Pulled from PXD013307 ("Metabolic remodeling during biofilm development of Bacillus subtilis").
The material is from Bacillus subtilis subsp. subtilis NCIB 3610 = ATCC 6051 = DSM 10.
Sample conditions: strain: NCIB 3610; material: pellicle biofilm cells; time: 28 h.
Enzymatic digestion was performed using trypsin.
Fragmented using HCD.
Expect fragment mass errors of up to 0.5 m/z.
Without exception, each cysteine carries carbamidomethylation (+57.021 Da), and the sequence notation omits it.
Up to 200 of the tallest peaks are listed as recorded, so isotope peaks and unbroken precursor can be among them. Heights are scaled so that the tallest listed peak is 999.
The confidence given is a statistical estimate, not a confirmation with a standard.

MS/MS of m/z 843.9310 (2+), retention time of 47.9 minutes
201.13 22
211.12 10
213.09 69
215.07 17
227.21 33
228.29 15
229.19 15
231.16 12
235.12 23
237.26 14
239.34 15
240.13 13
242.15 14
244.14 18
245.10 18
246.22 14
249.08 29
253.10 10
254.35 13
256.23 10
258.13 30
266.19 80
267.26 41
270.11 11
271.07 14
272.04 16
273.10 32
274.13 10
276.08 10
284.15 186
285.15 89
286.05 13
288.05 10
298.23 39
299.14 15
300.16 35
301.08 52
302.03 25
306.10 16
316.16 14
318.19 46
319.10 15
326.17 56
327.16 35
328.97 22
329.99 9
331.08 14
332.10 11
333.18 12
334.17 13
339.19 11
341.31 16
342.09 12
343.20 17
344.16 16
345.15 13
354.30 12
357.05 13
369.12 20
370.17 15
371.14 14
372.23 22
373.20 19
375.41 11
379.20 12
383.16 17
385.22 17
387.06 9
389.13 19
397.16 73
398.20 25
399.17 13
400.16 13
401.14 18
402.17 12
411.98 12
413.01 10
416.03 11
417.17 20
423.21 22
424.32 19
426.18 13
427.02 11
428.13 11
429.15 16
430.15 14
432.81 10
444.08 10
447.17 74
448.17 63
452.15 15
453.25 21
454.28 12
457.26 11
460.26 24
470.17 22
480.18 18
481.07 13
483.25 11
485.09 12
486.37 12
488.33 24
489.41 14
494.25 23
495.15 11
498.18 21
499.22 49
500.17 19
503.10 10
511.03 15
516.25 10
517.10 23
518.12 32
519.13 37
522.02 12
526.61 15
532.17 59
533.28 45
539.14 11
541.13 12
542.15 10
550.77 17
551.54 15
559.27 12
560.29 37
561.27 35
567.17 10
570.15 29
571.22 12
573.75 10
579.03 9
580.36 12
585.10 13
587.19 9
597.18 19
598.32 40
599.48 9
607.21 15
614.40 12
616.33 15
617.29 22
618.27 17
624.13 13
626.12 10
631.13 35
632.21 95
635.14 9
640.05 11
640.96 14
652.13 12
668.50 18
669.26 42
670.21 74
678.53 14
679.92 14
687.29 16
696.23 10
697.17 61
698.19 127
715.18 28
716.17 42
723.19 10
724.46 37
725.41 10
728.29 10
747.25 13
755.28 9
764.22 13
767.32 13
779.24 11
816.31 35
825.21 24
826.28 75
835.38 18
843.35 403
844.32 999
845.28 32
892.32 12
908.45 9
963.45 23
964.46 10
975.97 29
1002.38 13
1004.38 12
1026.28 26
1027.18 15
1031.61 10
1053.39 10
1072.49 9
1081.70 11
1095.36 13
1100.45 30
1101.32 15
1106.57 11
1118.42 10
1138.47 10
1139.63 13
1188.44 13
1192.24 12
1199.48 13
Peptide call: GMEVAVHAIGDLAFEK, probability 0.90
Modified residues: none; Calculated monoisotopic mass: 1685.8447 Da; Bond coverage: 10 of 15; Species: Bacillus subtilis; Order taken from the database: G1-E3, G10-L12, E15-K16
Peak identities: y2-H2O = 258.13; y2 = 276.08; b3-H2O = 300.16; b3 = 318.19; b4 = 417.17; y3 = 423.21; y8(2+) = 447.17; a5 = 460.26; b5-H2O = 470.17; b5 = 488.33; y4 = 494.25; a6 = 559.27; b6 = 587.19; b7 = 724.46; b7 M+1 = 725.41; b9 = 908.45; y9 = 963.45; y9 M+1 = 964.46; y10 = 1100.45; y10 M+1 = 1101.32